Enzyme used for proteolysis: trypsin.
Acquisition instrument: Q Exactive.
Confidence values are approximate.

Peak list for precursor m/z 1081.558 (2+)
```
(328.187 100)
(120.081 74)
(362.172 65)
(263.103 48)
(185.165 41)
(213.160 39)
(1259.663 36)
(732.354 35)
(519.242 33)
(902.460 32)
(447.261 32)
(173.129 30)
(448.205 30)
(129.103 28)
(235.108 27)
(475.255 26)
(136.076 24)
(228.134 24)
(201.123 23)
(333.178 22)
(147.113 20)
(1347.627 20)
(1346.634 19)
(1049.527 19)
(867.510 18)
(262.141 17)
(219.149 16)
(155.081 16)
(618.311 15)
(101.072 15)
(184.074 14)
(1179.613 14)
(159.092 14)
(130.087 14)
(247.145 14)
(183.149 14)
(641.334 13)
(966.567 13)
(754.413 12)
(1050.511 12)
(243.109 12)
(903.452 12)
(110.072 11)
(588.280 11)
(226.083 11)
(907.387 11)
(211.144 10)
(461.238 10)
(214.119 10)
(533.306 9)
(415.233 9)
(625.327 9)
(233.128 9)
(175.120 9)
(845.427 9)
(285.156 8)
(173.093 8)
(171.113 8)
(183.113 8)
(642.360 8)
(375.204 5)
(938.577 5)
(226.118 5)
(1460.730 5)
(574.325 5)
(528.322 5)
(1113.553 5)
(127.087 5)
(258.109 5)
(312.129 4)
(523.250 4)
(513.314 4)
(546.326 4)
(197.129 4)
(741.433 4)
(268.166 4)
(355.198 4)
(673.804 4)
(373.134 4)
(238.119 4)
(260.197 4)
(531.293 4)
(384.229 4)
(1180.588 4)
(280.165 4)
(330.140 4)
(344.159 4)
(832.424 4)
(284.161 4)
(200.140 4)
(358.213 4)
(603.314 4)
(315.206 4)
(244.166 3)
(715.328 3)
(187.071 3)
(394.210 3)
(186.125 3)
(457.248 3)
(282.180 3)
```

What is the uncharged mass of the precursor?
With 1.00728 as the proton mass, (m/z − 1.00728) × 2 = 2161.101 Da.

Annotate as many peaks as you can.
- imm. Q, 101.07
- imm. F, 120.08
- y(1)-18, 129.10
- y(1)-17, 130.09
- y(1), 147.11
- internal-GL, 171.11
- internal-PL-28, 183.15
- a(2), 185.17
- internal-NV-28, 186.13
- internal-AD, 187.07
- internal-VQ-28, 200.14
- internal-PL, 211.14
- b(2), 213.16
- internal-NV, 214.12
- internal-FV-28, 219.15
- internal-VQ, 228.13
- internal-DF-28, 235.11
- internal-QN, 243.11
- internal-FV, 247.15
- internal-ADA, 258.11
- y(2), 262.14
- internal-DF, 263.10
- internal-GLN, 285.16
- internal-QNS-18, 312.13
- b(3), 328.19
- internal-QNS, 330.14
- y(3), 333.18
- internal-PLF, 358.21
- internal-VDF, 362.17
- internal-ADAD, 373.13
- internal-FVQ, 375.20
- internal-PLFG, 415.23
- a(4), 447.26
- y(4), 448.21
- b(4)-18, 457.25
- internal-VDFV, 461.24
- b(4), 475.26
- y(5), 519.24
- internal-PLFGL, 528.32
- a(5), 546.33
- b(5), 574.33
- y(6), 618.31
- internal-PLFGLN, 642.36
- y(7)-17, 715.33
- y(7), 732.35
- y(9), 902.46
- b(8), 903.45
- y(10), 1049.53
- y(12), 1259.66
- y(14), 1460.73

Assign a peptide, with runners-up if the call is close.
LVDFVQNSPLFGLNVADADK
Confidence: confident, 99%